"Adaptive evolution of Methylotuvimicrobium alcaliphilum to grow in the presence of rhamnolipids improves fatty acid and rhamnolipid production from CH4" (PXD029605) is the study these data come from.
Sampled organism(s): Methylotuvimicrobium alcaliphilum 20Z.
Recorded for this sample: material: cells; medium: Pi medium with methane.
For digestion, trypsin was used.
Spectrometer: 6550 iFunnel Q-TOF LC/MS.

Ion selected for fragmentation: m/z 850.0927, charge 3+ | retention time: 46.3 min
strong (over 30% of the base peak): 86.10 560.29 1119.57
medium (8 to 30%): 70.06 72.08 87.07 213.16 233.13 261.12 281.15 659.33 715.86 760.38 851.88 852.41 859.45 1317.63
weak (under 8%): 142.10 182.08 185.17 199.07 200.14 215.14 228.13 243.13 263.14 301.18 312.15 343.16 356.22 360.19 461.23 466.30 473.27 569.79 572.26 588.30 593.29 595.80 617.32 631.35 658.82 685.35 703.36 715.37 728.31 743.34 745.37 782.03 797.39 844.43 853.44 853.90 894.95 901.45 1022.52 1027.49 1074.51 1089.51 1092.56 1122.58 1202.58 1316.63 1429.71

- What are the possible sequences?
  IELSSSQQTDINLPYVTADATGPK, near certain

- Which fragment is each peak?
  imm(P) = 70.06 | imm(V) = 72.08 | imm(L/I) = 86.10 | a2 = 215.14 | y5-18^2 = 228.13 | internal-PY-28 = 233.13 | b2 = 243.13 | internal-PY = 261.12 | y3 = 301.18 | internal-DIN = 343.16 | b3 = 356.22 | internal-PYV = 360.19 | y5 = 473.27 | y11^2 = 560.29 | y6 = 588.30 | b6 = 617.32 | y7 = 659.33 | b7 = 745.37 | y8 = 760.38 | precursor-17^3 = 844.43 | y9 = 859.45 | y10 = 1022.52 | b10 = 1089.51 | y11 = 1119.57 | b11 = 1202.58 | b12 = 1316.63 | b12 isotope = 1317.63 | b13 = 1429.71

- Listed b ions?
  b2, b3, b6, b7, b10, b11, b12 and b13.

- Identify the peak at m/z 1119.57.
  Peak at m/z 1119.57, assigned y11: the last 11 residues (PYVTADATGPK), charge 1+.

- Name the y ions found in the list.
  y3, y5, y6, y7, y8, y9, y10 and y11.

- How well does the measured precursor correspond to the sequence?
  The calculated m/z comes out at 850.0974, for an error of -5.6 ppm.